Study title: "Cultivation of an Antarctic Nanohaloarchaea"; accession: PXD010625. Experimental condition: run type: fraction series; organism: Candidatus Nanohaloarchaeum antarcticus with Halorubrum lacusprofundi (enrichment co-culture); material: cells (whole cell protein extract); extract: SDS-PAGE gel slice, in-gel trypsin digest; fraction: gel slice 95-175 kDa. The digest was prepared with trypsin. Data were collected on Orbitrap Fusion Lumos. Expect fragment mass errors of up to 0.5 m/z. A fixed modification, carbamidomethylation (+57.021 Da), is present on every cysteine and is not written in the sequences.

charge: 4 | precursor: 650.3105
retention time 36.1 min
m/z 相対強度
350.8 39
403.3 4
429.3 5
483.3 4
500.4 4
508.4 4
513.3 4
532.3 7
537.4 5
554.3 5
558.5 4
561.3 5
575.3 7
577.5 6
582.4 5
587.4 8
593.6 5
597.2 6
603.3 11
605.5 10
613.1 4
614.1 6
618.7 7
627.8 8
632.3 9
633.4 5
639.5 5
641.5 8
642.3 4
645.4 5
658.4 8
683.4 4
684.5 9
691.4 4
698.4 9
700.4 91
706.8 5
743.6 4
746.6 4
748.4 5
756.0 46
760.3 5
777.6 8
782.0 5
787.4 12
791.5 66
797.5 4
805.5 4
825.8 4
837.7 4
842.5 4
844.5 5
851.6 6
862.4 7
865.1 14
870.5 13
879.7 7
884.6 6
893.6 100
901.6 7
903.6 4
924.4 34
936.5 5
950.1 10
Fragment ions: 403.3 y(4), 532.3 y(5) +E, 603.3 y(6) +A, 700.4 y(7) +P, 350.8 y(7)++, 870.5 y(9) +GL, 575.3 b(5), 787.4 b(7) +VL, 924.4 b(8) +H, 605.5 b(11)++ +PMG, 698.4 b(12)++ +W, 756.0 b(13)++ +D, 791.5 b(14)++ +A, 865.1 b(15)++ +F, 893.6 b(16)++ +G, 950.1 b(17)++ +L, 683.4 y(7)-NH3
Candidates: {"MRGDDVLHPMGWDAFGLPAENAAK": "99%"}
Modifications: none | Formula: C114H172N32O34S2 | Bond coverage: 13 of 23 | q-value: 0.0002 | Precursor neutral mass: 2597.213 Da